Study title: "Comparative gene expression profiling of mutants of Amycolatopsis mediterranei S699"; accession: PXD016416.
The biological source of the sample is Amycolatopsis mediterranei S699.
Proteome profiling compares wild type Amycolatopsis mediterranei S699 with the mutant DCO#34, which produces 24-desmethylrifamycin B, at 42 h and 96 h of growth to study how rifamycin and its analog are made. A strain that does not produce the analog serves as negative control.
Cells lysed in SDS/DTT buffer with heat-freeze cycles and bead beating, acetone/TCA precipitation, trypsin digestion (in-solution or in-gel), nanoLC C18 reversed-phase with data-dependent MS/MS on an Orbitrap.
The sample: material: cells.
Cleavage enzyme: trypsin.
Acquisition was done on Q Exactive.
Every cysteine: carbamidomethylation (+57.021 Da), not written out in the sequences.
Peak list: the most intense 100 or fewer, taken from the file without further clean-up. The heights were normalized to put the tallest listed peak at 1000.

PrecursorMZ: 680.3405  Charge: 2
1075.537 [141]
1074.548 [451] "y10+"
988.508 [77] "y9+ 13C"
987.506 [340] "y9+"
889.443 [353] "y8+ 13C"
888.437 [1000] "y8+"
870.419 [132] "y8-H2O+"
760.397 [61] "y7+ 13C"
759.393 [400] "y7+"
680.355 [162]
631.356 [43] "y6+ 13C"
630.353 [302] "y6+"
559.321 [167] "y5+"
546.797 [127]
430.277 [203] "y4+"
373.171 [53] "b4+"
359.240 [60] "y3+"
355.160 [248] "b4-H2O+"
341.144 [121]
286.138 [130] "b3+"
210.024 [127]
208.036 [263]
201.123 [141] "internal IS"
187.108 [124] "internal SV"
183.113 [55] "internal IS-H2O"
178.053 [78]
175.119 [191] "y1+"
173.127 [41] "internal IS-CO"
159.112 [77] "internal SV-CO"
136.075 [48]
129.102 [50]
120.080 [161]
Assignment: GDISVEEAEAALR
Match probability: 0.99
Molecular formula: C56H94N16O23
Calculated mass: 1358.6678 Da
Intensity explained: 78%
Precursor neutral mass: 1358.666 Da
Stretches of unproven order: G1-I3, A11-L12